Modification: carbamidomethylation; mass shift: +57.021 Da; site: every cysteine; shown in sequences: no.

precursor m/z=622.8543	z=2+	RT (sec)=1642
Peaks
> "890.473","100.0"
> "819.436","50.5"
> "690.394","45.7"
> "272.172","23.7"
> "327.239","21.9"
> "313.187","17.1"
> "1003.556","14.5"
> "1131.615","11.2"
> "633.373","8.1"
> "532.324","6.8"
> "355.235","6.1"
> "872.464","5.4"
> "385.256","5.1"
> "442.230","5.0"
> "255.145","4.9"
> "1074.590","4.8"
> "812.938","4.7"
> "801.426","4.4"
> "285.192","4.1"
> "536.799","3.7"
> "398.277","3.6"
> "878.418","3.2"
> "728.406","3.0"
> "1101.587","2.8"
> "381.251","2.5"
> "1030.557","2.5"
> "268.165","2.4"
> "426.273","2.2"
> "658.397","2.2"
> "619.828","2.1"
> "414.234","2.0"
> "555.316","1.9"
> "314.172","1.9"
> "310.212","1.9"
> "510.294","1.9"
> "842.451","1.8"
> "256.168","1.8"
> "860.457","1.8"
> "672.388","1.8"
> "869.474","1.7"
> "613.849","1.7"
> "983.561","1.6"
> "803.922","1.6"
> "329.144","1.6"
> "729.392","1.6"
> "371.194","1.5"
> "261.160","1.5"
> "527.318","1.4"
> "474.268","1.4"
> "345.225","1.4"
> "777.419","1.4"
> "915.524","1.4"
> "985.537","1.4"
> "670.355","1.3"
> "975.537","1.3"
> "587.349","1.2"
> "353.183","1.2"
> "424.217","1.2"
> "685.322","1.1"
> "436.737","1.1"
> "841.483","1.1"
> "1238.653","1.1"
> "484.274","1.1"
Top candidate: LGAIAEGTFIPR, probability 0.99
Modified residues: none; Chemical formula: C57H93N15O16; Calculated monoisotopic mass: 1243.6925 Da; Explained intensity: 83%; Bond coverage: 10 of 11; Protein: FeS assembly protein SufD (sufD, Q1DD58); Location: 57-68; Precursor neutral mass: 1243.694 Da; Residues whose order the peaks leave open: P11-R12
Explained peaks:
ion	m/z
y2	272.172
y3	385.256
y4	532.324
y5	633.373
y6	690.394
y7	819.436
y8	890.473
y9	1003.556
y10	1074.590
y11	1131.615
b4	355.235
b5	426.273
b6	555.316
b9	860.457
y2-NH3	255.145
y6-H2O	672.388
y7-H2O	801.426
y8-H2O	872.464
y8-H2O²⁺	436.737
a4	327.239
a5	398.277
a6	527.318
prec-H2O²⁺	613.849
int AIA	256.168
int FI	261.160
int GAIA	313.187
int IAE	314.172
int IAEG	371.194
Looks chimeric with: MLATLTHADGSIAIEGIR/3 at m/z 623.67, with y3 345.225, y4 474.268, y5 587.349, y9 915.524, y10 1030.557, y11 1101.587, y12 1238.653

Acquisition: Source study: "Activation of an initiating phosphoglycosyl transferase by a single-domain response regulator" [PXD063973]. Source organism: Myxococcus xanthus DK 1622. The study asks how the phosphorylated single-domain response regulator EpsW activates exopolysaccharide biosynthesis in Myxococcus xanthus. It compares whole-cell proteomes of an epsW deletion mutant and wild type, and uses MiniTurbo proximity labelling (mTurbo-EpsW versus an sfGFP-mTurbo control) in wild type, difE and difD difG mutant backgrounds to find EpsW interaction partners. Experimental condition: strain: DK1622 background; material: cells. The protease here was trypsin. Instrument: Orbitrap Exploris 480, HCD.